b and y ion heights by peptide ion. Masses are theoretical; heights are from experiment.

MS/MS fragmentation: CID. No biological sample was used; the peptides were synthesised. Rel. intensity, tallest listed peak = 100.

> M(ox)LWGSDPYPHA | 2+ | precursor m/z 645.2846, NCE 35
227.114	2% y2
261.127	12% b2
324.167	21% y3
447.206	65% b3
487.230	3% y4
504.228	12% b4
515.225	20% y9^2
584.283	100% y5
591.260	13% b5
699.310	13% y6
706.286	68% b6
786.342	15% y7
803.339	2% b7
843.363	79% y8
966.403	14% b8
1029.443	52% y9
1063.455	2% b9
1142.526	1% y10

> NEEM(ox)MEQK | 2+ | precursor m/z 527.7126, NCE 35
244.093	32% b2
275.171	9% y2
373.135	13% b3
404.214	13% y3
406.170	5% y6^2
470.691	12% y7^2
520.171	33% b4
535.254	4% y4
651.211	9% b5
682.290	36% y5
780.254	11% b6
811.332	100% y6
908.312	13% b7
940.375	2% y7

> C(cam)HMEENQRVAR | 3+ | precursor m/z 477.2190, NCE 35
173.116	1% y3^2
175.119	1% y1
215.072	1% b3^2
246.156	1% y2
251.166	1% y4^2
279.594	1% b4^2
298.097	17% b2
315.196	1% y5^2
344.115	1% b5^2
345.224	1% y3
372.217	11% y6^2
401.136	1% b6^2
429.137	7% b3
436.738	15% y7^2
501.260	24% y8^2
501.326	24% y4
543.216	1% b8^2
558.180	5% b4
566.780	100% y9^2
592.750	2% b9^2
628.269	3% b10^2
629.384	1% y5
635.309	4% y10^2
687.223	2% b5
743.427	1% y6
801.265	1% b6
872.470	1% y7
929.324	1% b7